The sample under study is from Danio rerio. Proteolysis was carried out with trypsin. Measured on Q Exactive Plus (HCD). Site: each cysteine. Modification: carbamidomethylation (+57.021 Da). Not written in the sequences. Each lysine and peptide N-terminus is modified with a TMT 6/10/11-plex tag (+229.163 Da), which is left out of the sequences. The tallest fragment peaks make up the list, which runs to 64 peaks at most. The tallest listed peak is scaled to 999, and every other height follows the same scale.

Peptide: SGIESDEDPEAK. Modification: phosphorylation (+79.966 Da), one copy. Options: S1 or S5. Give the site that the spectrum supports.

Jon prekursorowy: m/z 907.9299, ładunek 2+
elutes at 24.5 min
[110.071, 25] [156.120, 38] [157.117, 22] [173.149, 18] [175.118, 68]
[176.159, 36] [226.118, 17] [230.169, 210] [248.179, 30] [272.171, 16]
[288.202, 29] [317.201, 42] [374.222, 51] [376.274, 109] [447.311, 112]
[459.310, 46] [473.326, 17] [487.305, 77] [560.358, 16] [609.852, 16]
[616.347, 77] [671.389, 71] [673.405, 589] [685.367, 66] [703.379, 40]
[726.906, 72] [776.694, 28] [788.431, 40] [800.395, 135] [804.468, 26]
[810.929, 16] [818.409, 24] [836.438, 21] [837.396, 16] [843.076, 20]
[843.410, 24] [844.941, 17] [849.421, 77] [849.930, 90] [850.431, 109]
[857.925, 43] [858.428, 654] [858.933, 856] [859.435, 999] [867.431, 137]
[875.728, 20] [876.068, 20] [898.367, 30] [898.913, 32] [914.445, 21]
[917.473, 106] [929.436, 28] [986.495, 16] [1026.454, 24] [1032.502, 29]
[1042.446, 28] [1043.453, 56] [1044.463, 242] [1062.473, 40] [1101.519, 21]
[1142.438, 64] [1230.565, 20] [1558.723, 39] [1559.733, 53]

With the modification on S5 there is a fit to b2 at 374.222, b3 at 487.305 and b4 at 616.347; with it on S1 there is not. S5 carries the modification: SGIES[Phospho]DEDPEAK.

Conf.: 0.99
Assignments: 859.435 -> parent-H3PO4²⁺ isotope | 858.933 -> parent-H3PO4²⁺ | 673.405 -> y4 | 1044.463 -> b8-H3PO4 | 230.169 -> tag ion | 800.395 -> b6-H3PO4 | 447.311 -> y2 | 376.274 -> y1 | 917.473 -> y6 | 487.305 -> b3 | 616.347 -> b4 | 685.367 -> b5-H3PO4 | 1142.438 -> b8 | 374.222 -> b2 | 459.310 -> a3 | 317.201 -> b1 | 788.431 -> y5 | 898.913 -> parent-H2O²⁺ | 898.367 -> b6 | 1032.502 -> y7 | 929.436 -> b7-H3PO4 | 1101.519 -> y8-H3PO4 | 1230.565 -> y9-H3PO4